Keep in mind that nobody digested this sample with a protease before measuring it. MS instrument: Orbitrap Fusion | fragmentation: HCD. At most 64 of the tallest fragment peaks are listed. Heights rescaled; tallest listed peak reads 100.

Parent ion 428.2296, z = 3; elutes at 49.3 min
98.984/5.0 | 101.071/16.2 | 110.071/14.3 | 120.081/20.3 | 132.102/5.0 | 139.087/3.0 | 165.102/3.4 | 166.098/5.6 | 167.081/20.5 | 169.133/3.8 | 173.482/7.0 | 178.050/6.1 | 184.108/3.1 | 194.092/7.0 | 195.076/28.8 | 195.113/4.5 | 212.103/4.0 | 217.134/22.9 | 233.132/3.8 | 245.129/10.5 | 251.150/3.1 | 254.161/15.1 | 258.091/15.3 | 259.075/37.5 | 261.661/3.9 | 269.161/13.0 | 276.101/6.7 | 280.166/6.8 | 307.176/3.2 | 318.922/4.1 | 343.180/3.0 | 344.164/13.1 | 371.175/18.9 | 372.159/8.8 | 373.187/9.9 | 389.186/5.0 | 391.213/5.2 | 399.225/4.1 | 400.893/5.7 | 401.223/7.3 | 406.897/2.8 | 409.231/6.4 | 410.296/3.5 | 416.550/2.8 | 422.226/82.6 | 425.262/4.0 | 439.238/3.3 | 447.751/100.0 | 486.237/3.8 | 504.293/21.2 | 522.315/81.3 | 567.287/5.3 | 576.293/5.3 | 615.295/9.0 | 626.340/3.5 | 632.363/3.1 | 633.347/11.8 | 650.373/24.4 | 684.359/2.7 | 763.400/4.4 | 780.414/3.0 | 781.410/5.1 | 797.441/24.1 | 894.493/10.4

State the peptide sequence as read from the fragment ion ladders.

The precursor, m/z 428.2296 with charge state 3+, has neutral mass 1281.667 Da.

y-ion ladder, read starting at the C-terminus, from H2O plus a proton (19.018):
y1 132.102: +113.084 = L/I
y2 269.161: +137.059 = H
y3 425.262: +156.101 = R
y4 522.315: +97.053 = P
y5 650.373: +128.058 = Q
y6 797.441: +147.068 = F
y7 894.493: +97.052 = P
MH+ exceeds the last y ion by 388.18, corresponding to a stretch that the mass alone does not identify

b-ion series, N-terminus onward, starting at 1.007 (a proton):
b2 276.101: +275.094 = a gap consistent with M(+15.99) + Q
b3 389.186: +113.085 = L/I
b4 486.237: +97.051 = P

Putting the steps together: [gap 275.094]LPFQPRHL. This is not a full sequence. Read L as L or I.

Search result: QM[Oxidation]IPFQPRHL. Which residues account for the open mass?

275.094 Da is QM[Oxidation], whose residues add up to 275.094.
Whole peptide: calculated 1281.665 Da, measured 1281.667.

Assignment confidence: 0.99
Fragment annotation: 101.071 = a1+ | 110.071 = immonium H | 120.081 = immonium F | 132.102 = y1+ | 212.103 = b2-CH4SO+ | 217.134 = int. PF-CO | 245.129 = int. PF | 251.150 = y2-H2O+ | 254.161 = int. PR | 258.091 = b2-H2O+ | 259.075 = b2-NH3+ | 261.661 = y4++ | 269.161 = y2+ | 276.101 = b2+ | 371.175 = b3-H2O+ | 372.159 = b3-NH3+ | 373.187 = int. PFQ | 389.186 = b3+ | 399.225 = y6++ | 406.897 = precursor-CH4SO+++ | 422.226 = precursor-H2O+++ | 425.262 = y3+ | 439.238 = y7-NH3++ | 447.751 = y7++ | 486.237 = b4+ | 504.293 = y8++ | 522.315 = y4+ | 567.287 = b9-H2O++ | 576.293 = b9++ | 615.295 = b5-H2O+ | 626.340 = int. PFQPR | 633.347 = y5-NH3+ | 650.373 = y5+ | 763.400 = int. PFQPRH | 780.414 = y6-NH3+ | 797.441 = y6+ | 894.493 = y7+